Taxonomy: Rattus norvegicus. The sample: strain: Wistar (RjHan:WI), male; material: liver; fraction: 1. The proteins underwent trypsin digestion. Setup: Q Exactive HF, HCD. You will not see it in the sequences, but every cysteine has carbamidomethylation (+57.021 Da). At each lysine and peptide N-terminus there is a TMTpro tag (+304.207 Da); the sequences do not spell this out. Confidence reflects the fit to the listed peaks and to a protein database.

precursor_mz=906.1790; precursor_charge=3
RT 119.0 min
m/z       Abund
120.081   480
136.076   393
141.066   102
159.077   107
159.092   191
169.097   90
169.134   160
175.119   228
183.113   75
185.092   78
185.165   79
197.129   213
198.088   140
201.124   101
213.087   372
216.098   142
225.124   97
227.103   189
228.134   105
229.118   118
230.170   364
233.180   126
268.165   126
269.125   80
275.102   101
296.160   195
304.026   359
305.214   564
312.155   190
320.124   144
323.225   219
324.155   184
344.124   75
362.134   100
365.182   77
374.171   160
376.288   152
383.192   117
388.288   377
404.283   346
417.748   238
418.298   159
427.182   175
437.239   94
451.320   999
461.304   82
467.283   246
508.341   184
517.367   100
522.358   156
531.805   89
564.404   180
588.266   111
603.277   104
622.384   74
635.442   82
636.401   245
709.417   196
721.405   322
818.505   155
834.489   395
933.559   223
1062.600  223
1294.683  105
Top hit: TVTDLVEYSIVIEQLSNGK [high, 90%]
Modifications: only the fixed ones | Error: -1.5 ppm | Matched intensity: 30% | Bonds covered: 8 of 18 | From protein: Dolichyl-diphosphooligosaccharide--protein glycosyltransferase 48 kDa subunit (Ddost, Q641Y0) | Location: 311-329 | Protein's organism: Rattus norvegicus | Neutral mass: 2715.515 Da
Marked peaks: Y immonium at 136.076, tag ion at 305.214, y1 at 451.320, y2 at 508.341, y3 at 622.384, y4 at 709.417, b4 at 721.405, b5 at 834.489, b6 at 933.559, b7 at 1062.600, b9-18 at 1294.683